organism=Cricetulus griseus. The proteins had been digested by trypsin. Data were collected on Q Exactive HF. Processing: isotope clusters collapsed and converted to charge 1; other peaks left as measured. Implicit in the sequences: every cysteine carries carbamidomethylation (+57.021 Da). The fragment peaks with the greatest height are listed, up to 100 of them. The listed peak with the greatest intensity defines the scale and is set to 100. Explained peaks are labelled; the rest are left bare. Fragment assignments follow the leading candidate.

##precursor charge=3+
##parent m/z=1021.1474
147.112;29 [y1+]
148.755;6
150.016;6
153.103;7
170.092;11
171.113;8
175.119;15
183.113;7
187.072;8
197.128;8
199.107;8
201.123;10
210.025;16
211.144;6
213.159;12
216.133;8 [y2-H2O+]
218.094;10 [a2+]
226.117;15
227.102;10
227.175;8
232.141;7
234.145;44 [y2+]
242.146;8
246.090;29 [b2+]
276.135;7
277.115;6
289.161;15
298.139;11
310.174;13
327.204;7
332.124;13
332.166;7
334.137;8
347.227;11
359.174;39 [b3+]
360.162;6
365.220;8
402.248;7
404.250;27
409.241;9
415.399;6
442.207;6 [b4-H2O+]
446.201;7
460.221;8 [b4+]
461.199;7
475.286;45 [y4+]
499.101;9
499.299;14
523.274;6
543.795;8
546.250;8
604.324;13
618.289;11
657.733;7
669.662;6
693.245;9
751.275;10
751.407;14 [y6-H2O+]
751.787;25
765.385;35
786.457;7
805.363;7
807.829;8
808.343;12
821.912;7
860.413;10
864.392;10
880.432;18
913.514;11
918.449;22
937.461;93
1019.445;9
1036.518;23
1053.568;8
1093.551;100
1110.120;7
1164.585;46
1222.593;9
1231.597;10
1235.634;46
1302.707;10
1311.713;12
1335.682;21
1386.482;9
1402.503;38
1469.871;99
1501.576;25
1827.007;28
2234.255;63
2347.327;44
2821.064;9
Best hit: MNITTRMNNYTGQSDFTLM[+15.9949]GFFIQSK [50%] / MNITTRM[+15.9949]NNYTGQSDFTLMGFFIQSK [40%]
Same sequence; the site is what is uncertain.
Protein match: Olfactory receptor (LOC113836813, A0A9J7GE58)
Residues: 1-26
Precursor neutral mass: 3060.420 Da